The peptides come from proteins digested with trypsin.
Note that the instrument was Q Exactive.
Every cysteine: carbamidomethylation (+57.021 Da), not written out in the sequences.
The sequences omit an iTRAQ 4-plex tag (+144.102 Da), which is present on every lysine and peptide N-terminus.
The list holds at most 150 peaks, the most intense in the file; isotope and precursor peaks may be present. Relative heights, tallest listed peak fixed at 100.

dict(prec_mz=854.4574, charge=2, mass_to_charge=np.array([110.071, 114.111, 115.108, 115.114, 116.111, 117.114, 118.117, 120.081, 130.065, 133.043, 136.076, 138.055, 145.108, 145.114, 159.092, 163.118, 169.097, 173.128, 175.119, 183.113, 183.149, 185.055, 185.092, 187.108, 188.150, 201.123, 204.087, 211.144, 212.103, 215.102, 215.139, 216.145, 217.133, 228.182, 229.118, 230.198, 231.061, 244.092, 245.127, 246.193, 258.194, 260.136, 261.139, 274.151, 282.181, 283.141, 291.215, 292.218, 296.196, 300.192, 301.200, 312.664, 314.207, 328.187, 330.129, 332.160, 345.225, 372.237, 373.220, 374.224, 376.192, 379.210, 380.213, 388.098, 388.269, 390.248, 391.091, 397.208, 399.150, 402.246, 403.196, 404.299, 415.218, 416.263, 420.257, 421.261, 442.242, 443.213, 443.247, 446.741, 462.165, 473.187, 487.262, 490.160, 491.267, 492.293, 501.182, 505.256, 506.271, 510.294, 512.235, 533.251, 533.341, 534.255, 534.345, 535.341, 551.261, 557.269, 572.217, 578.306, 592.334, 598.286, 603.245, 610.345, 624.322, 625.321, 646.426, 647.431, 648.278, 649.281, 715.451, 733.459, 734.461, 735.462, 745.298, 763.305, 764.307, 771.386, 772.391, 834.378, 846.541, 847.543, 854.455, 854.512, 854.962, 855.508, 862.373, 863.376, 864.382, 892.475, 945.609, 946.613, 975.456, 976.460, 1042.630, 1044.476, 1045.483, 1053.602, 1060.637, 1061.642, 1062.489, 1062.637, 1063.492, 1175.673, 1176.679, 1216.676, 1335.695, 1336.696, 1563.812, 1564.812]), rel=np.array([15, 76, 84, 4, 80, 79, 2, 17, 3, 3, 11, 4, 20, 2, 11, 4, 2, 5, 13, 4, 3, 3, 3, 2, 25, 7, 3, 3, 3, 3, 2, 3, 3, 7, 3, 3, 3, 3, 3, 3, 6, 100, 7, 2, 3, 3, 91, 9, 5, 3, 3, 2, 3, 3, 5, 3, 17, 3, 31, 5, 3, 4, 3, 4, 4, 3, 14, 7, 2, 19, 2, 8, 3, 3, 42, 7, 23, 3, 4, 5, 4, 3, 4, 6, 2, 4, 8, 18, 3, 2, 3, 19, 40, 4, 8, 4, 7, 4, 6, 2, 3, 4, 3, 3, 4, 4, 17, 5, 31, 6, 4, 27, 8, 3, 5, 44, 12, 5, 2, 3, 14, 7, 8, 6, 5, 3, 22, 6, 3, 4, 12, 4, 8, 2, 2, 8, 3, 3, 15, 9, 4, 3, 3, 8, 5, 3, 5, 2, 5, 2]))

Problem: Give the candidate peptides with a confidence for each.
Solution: DICN(deam)DVLSLLEK (0.99)

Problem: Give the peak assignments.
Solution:
- b1, 260.14
- y1, 291.22
- reporter ion, 115.11
- reporter ion, 116.11
- reporter ion, 117.11
- reporter ion, 114.11
- b5, 763.31
- y2, 420.26
- y3, 533.34
- b2, 373.22
- b4, 648.28
- y5, 733.46
- b6, 862.37
- cleaved tag, 145.11
- y2-H2O, 402.25
- b3, 533.25
- a3, 505.26
- y4, 646.43
- a2, 345.23
- y8, 1060.64
- y6, 846.54
- int. CN(deam)D, 391.09
- y7, 945.61
- b5 M+1, 764.31
- y1 M+1, 292.22
- y8 M+1, 1061.64
- y9, 1175.67
- y5 M+1, 734.46
- b8-H2O, 1044.48
- precursor^2, 854.46
- y3 M+1, 534.35
- b7, 975.46
- b1 M+1, 261.14
- int. LS, 201.12
- y6 M+1, 847.54
- y2 M+1, 421.26
- b4 M+1, 649.28
- int. CN(deam)DV, 490.16
- b6 M+1, 863.38
- precursor^2 M+1, 854.96
- b5-H2O, 745.30
- y9 M+1, 1176.68
- y4 M+1, 647.43
- int. LS-CO, 173.13
- int. N(deam)DV, 330.13
- b2 M+1, 374.22
- y10, 1335.70
- int. LSL-H2O, 296.20
- b8, 1062.49
- int. SLLE, 443.25
- y5-H2O, 715.45
- reporter ion, 115.11
- int. LS-H2O, 183.11
- y7 M+1, 946.61
- b3 M+1, 534.26
- b8-H2O M+1, 1045.48
- int. N(deam)D, 231.06
- int. DV, 215.10
- int. LSL, 314.21
- a6, 834.38
- imm C(cam), 133.04
- int. VLS-H2O, 282.18
- int. DVLS, 415.22
- b8 M+1, 1063.49
- int. VLS, 300.19
- b6 M+2, 864.38
- int. DVL, 328.19
- int. N(deam)DVL, 443.21
- y5 M+2, 735.46
- y8 M+2, 1062.64
- int. DV-CO, 187.11
- y10 M+1, 1336.70
- b7 M+1, 976.46
- y8-H2O, 1042.63
- reporter ion M+1, 118.12

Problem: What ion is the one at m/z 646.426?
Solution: The peak at m/z 646.426 is the ion y4, which here means the last 4 residues (LLEK), charge 1+.

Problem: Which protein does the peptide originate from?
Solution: 14-3-3 protein zeta/delta (Ywhaz, P63101), residues 92 to 103.